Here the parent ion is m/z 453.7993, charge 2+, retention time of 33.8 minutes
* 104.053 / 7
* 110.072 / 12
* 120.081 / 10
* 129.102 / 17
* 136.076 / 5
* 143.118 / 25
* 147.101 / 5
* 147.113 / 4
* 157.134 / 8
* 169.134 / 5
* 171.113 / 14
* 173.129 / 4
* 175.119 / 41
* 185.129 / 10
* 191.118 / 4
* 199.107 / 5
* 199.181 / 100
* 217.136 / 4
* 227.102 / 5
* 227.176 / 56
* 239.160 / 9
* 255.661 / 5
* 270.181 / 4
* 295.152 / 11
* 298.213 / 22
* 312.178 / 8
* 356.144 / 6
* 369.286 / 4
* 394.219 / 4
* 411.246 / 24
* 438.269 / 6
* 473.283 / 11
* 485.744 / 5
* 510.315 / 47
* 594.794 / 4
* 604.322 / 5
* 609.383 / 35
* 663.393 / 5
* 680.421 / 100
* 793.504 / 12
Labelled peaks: 175.119 (y1), 312.178 (y2), 411.246 (y3), 510.315 (y4), 255.661 (y4++), 609.383 (y5), 680.421 (y6), 793.504 (y7), 227.176 (b2), 298.213 (b3), 295.152 (y2-NH3), 394.219 (y3-NH3), 663.393 (y6-NH3), 199.181 (a2), 143.118 (int AV-CO), 157.134 (int LA-CO), 171.113 (int AV), 185.129 (int LA), 270.181 (int AVV), 110.072 (imm(H))
Proposed sequence: LLAVVVHR
Conf.: confident
PTMs: none; Molecular formula: C42H75N13O9; Theoretical neutral mass: 905.5811 Da; Precursor mass error: +3.3 ppm; Intensity explained: 81%; Species: Chlamydomonas reinhardtii; Order not shown by the fragments: none

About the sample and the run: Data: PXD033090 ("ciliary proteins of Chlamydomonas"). In terms of species, the sample is from Chlamydomonas reinhardtii. Protease for the digest: trypsin. MS instrument: Q Exactive HF | fragmentation: HCD.